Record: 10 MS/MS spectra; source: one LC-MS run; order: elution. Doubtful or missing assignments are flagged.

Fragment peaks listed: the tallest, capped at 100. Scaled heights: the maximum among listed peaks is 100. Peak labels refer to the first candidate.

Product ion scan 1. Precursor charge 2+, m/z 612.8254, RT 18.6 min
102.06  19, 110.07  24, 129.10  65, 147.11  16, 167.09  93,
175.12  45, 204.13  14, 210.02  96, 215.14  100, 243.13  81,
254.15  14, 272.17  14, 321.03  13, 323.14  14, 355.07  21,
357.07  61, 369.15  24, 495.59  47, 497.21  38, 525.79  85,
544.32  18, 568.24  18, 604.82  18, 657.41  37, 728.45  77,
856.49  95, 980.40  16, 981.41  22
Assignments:
110.07  imm(H)
175.12  y1
369.15  b3
497.21  b4
525.79  y9 2+
544.32  y5
568.24  b5
657.41  y6
728.45  y7
856.49  y8
Sequence: SSH[Carbamidomethyl]QAIGQLAR - moderate
Precursor neutral mass: 1223.636 Da

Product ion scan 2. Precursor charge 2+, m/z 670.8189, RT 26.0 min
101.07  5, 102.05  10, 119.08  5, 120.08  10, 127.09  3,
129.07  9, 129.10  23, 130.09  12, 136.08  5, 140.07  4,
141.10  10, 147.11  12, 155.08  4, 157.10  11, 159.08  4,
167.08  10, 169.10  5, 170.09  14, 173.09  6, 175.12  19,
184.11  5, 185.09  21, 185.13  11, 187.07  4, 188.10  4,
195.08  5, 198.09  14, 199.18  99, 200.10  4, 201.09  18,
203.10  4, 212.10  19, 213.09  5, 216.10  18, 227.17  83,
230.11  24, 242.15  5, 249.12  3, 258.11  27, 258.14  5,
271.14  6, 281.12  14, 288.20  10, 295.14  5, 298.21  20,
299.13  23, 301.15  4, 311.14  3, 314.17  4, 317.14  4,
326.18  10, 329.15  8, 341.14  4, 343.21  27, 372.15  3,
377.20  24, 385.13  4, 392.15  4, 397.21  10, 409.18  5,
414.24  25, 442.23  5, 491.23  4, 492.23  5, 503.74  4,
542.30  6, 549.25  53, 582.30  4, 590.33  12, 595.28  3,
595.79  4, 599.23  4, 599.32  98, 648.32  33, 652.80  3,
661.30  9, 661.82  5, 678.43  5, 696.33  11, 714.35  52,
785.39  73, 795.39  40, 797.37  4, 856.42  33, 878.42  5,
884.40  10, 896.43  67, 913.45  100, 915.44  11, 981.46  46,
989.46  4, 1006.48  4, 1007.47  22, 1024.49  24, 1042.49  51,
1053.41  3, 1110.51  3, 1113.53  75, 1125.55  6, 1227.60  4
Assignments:
101.07  a1
102.05  imm(E)
120.08  imm(F)
175.12  y1
212.10  b2-H2O
213.09  b2-NH3
230.11  b2
341.14  b3-H2O
491.23  y9 2+
595.28  y5
661.30  precursor-H2O 2+
696.33  y6
797.37  y7
884.40  y8
981.46  y9
1110.51  y10
Sequence: QTEPSTTEFSGR via the M+1 peak - moderate
Precursor neutral mass: 1339.623 Da (M+1 peak)

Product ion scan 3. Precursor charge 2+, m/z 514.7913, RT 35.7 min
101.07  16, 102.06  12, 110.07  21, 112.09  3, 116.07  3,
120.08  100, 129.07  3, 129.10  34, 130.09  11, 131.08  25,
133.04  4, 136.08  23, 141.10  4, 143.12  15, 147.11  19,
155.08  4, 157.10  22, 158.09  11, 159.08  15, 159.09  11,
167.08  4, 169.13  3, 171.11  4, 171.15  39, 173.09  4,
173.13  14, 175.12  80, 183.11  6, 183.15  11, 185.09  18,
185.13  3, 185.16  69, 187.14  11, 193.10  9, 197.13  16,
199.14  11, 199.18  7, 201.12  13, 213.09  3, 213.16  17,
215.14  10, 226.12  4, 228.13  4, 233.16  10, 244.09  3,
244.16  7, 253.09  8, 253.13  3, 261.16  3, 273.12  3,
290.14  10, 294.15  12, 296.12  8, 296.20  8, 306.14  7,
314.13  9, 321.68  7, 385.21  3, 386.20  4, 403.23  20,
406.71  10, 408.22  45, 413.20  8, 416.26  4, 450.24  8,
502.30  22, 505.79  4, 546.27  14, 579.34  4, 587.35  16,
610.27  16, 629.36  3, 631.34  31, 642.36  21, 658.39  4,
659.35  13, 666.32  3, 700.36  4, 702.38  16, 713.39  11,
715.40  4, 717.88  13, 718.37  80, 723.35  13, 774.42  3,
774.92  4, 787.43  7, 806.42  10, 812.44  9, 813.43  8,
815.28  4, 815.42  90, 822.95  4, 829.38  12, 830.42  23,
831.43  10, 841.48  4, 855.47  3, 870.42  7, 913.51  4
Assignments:
102.06  imm(E)
112.09  imm(R-NH3)
158.09  y1-NH3
175.12  y1
185.16  a2
213.16  b2
273.12  y2-NH3
290.14  y2
296.12  PSE-H2O internal
314.13  PSE internal
386.20  y3-NH3
403.23  y3
408.22  y7 2+
413.20  PSEV internal
502.30  y4
631.34  y5
700.36  y6-H2O
718.37  y6
815.42  y7
Sequence: VIPSEVIDR via the M+1 peak - strong
Bond coverage: 7 of 8
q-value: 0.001
Precursor neutral mass: 1027.568 Da (M+1 peak)
Order not fixed by the main ion series: V1-I2

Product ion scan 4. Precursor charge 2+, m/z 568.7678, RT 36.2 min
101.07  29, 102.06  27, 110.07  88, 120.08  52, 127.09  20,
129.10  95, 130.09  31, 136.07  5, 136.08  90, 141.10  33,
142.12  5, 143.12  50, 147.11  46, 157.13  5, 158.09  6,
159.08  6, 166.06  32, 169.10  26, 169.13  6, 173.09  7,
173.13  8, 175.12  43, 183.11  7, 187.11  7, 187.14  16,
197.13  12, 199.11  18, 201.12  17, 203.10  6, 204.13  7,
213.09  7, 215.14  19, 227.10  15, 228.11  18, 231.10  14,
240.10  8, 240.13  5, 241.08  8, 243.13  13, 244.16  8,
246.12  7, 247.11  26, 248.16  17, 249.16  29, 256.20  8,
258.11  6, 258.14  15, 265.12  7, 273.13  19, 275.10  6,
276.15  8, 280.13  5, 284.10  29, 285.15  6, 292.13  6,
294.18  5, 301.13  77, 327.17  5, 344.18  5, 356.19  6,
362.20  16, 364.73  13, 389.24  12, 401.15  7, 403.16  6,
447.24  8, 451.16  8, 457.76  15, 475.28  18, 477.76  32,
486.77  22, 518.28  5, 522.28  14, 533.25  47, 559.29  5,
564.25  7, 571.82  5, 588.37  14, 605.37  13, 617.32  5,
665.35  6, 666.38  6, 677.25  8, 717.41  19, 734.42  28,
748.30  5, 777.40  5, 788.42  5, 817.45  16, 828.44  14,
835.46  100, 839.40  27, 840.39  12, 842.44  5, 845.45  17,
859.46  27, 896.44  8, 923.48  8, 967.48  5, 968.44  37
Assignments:
102.06  imm(E)
120.08  imm(F)
129.10  y1-H2O
130.09  y1-NH3
141.10  a2
147.11  y1
169.10  b2
258.14  y2-H2O
276.15  y2
280.13  b3-H2O
389.24  y3
518.28  y4
533.25  y8 2+
665.35  y5
748.30  b6
839.40  y6
968.44  y7
Sequence: APEC[Propionamide]FEIEK - moderate
Precursor neutral mass: 1135.521 Da

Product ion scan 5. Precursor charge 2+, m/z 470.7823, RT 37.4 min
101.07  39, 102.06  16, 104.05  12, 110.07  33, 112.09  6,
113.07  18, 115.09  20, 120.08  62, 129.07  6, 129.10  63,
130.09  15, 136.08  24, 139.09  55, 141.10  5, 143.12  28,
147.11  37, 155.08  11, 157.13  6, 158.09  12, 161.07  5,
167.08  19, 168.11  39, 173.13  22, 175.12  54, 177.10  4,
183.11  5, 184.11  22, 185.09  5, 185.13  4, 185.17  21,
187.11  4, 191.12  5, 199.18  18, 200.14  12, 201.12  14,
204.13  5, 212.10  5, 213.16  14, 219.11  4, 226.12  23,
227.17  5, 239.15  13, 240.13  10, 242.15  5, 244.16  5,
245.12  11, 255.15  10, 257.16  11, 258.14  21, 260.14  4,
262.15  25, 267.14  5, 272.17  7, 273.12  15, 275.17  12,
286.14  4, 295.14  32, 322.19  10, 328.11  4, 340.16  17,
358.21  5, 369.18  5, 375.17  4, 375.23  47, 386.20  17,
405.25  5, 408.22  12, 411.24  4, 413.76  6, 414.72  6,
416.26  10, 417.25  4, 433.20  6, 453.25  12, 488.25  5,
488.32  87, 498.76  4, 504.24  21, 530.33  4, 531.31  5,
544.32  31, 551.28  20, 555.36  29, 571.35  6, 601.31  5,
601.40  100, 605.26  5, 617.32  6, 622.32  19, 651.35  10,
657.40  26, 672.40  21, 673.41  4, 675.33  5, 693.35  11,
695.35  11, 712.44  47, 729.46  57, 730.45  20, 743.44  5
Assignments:
101.07  imm(Q)
112.09  imm(R-NH3)
158.09  y1-NH3
175.12  y1
184.11  a2
212.10  b2
245.12  y2-NH3
262.15  y2
340.16  b3
358.21  y3-NH3
375.23  y3
405.25  y7-NH3 2+
413.76  y7 2+
453.25  b4
488.32  y4
601.40  y5
712.44  y6-NH3
729.46  y6
Sequence: [Carbamidomethyl]-GPQLILSR - strong
Bond coverage: 7 of 7
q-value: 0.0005
Precursor neutral mass: 939.550 Da
Order not fixed by the main ion series: none

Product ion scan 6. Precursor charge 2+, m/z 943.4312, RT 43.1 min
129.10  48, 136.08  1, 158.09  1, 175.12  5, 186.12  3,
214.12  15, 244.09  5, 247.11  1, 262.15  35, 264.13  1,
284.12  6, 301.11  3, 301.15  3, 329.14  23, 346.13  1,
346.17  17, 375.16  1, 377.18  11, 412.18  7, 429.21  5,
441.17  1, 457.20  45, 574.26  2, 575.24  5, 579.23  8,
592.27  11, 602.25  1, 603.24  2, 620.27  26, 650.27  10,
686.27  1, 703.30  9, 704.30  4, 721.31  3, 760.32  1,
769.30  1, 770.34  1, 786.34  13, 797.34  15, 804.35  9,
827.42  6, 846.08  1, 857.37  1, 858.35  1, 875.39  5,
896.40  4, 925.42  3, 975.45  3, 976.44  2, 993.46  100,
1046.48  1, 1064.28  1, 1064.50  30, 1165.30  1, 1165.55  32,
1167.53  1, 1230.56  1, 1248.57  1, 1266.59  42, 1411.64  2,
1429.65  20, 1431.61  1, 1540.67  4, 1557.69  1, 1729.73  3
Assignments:
129.10  a1
136.08  imm(Y)
158.09  y1-NH3
175.12  y1
186.12  a2
214.12  b2
244.09  DQ internal
262.15  y2
301.11  GDQ internal
301.15  a3
329.14  b3
377.18  y3
429.21  a4
457.20  b4
579.23  y5
592.27  a5
602.25  b5-H2O
603.24  b5-NH3
620.27  b5
650.27  y6
703.30  b6-H2O
721.31  b6
797.34  y7
804.35  b7-H2O
875.39  b8-H2O
896.40  y8
975.45  y9-H2O
976.44  y9-NH3
993.46  y9
1046.48  y10-H2O
1064.50  y10
1165.55  y11
1248.57  y12-H2O
1266.59  y12
1411.64  y13-H2O
1429.65  y13
Sequence: [Carbamidomethyl]-VGDQYTTAPVFASDDSR - moderate
Precursor neutral mass: 1884.848 Da

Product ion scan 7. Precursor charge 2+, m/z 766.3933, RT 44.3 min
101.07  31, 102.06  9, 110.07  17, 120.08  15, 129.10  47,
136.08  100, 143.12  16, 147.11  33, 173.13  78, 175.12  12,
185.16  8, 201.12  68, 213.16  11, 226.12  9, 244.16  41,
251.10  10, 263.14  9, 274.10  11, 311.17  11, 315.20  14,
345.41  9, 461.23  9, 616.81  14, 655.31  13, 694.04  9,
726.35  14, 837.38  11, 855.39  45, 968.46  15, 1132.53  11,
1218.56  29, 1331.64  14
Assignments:
102.06  imm(E)
110.07  imm(H)
129.10  y1-H2O
136.08  imm(Y)
147.11  y1
173.13  a2
185.16  VL-CO internal
201.12  b2
213.16  VL internal
251.10  SY internal
461.23  y5
655.31  y7
726.35  y8
837.38  y9-H2O
855.39  y9
968.46  y10
1218.56  y12
1331.64  y13
Sequence: TVLSYIEAGHADGAK - very strong
Bond coverage: 8 of 14
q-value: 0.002
Precursor neutral mass: 1530.772 Da
Order not fixed by the main ion series: T1-V2, S4-Y5, G9-H10, A11-A14

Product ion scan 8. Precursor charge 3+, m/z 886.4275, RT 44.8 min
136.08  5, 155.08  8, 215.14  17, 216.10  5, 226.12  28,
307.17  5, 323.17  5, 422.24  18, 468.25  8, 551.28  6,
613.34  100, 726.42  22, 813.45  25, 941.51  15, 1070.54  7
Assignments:
136.08  imm(Y)
155.08  PG internal
215.14  a2
216.10  QS internal
226.12  PGA internal
307.17  y5 2+
422.24  PGAPV internal
468.25  b5
551.28  PGAPVE internal
613.34  y5
726.42  y6
813.45  y7
941.51  y8
1070.54  y9
Sequence: IEPGAPVEGNSYEQNEQSLPNNLR via the M+2 peak - strong
Bond coverage: 6 of 23
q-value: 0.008
Precursor neutral mass: 2656.261 Da (M+2 peak)
Order not fixed by the main ion series: I1-A5, P6-N15, P20-R24

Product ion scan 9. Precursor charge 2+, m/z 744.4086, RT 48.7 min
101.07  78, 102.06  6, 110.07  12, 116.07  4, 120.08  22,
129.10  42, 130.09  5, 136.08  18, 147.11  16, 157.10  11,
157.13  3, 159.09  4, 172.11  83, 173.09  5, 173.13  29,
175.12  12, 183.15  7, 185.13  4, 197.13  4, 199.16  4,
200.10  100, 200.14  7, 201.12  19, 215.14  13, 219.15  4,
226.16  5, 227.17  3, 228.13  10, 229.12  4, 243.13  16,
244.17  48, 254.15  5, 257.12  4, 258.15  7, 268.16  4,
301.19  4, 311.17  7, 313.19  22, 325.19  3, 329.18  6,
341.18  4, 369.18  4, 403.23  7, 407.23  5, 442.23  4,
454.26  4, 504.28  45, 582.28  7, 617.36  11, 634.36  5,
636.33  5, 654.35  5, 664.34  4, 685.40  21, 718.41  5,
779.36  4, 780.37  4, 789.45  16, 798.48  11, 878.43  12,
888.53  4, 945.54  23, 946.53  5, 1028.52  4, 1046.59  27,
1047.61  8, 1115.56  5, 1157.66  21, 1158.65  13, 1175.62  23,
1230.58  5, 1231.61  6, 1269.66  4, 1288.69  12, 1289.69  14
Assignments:
101.07  a1
102.06  imm(E)
129.10  y1-H2O
130.09  y1-NH3
136.08  imm(Y)
147.11  y1
157.10  GV internal
157.13  AI-CO internal
172.11  a2
173.09  AT internal
185.13  AI internal
197.13  TL-H2O internal
200.10  b2
215.14  TL internal
226.16  y2-H2O
228.13  GVA internal
243.13  IE internal
244.17  y2
258.15  TGV internal
313.19  b3
329.18  TGVA internal
407.23  y3
442.23  b4
504.28  y4
582.28  b6-H2O
617.36  y5
718.41  y6
789.45  y7
888.53  y8
945.54  y9
1046.59  y10
1175.62  y11
1288.69  y12
1289.69  y12 iso1
Sequence: [Carbamidomethyl]-AAIETGVATLPYPK - moderate
Precursor neutral mass: 1486.803 Da

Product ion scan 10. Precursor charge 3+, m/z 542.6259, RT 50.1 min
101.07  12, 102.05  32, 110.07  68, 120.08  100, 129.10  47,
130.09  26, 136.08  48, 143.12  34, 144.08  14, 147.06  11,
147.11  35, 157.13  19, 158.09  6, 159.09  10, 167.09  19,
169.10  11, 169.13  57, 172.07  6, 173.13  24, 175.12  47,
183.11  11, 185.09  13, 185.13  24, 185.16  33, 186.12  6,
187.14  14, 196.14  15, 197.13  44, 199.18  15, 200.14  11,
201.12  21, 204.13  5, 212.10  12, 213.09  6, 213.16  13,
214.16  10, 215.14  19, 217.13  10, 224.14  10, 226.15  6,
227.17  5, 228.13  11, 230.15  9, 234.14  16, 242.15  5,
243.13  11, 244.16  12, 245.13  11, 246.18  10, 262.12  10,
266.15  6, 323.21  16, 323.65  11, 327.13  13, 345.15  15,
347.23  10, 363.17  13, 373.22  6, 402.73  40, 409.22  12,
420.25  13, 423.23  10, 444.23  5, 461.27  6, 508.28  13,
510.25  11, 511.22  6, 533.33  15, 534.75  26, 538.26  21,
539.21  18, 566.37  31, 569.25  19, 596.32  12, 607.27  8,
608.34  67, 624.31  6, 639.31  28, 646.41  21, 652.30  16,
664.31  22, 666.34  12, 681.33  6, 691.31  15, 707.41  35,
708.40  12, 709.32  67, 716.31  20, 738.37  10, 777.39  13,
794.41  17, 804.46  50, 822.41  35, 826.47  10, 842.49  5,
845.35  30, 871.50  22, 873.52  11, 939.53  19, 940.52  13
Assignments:
102.05  imm(E)
110.07  imm(H)
120.08  imm(F)
129.10  y1-H2O
130.09  y1-NH3
144.08  a2
147.11  y1
172.07  b2
245.13  a3
246.18  y2
345.15  FNT-H2O internal
347.23  y3
363.17  FNT internal
402.73  y7 2+
461.27  y4
511.22  a5
539.21  b5
608.34  y5
624.31  a6
652.30  b6
681.33  a7
691.31  b7-H2O
707.41  y6
709.32  b7
804.46  y7
822.41  b8
Sequence: [Carbamidomethyl]-GGTEHLGLPVFNTVK - weak; alternatively GGTEH[Carbamidomethyl]LGLPVFNTVK - very weak
Precursor neutral mass: 1624.856 Da

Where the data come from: For digestion, trypsin was used. Acquisition details: instrument Q Exactive, fragmentation HCD.